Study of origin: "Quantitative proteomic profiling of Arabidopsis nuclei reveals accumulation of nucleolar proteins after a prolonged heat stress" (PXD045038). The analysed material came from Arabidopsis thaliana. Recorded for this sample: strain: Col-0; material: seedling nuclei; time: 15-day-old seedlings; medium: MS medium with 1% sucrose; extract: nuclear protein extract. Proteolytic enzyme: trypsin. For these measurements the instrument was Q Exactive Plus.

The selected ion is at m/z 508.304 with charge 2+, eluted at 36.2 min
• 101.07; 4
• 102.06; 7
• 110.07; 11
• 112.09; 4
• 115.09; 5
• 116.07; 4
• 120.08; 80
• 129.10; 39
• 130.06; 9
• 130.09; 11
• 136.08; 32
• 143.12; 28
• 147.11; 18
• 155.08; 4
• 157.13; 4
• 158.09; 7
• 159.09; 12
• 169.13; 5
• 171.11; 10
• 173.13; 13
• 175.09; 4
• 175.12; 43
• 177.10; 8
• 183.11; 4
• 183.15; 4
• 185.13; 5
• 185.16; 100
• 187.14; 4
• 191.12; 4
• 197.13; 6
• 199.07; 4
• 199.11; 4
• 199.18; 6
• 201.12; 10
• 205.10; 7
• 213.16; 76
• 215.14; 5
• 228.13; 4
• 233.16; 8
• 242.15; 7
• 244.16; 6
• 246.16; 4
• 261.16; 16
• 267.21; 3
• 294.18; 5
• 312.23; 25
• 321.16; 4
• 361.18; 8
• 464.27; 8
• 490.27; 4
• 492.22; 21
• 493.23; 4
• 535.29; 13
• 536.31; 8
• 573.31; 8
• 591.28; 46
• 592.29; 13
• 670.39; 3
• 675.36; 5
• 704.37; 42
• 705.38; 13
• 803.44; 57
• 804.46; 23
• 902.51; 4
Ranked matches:
1. LVVIVMADR	99%
Molecular formula: C45H82N12O12S; Calculated mass: 1014.5896 Da; Intensity explained: 45%; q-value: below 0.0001; Stretches of unproven order: A7-D8
Fragment ions: 175.12 = y1 | 361.18 = y3 | 492.22 = y4 | 591.28 = y5 | 704.37 = y6 | 803.44 = y7 | 902.51 = y8 | 213.16 = b2 | 312.23 = b3 | 158.09 = y1-NH3 | 185.16 = a2 | 112.09 = imm. R-NH3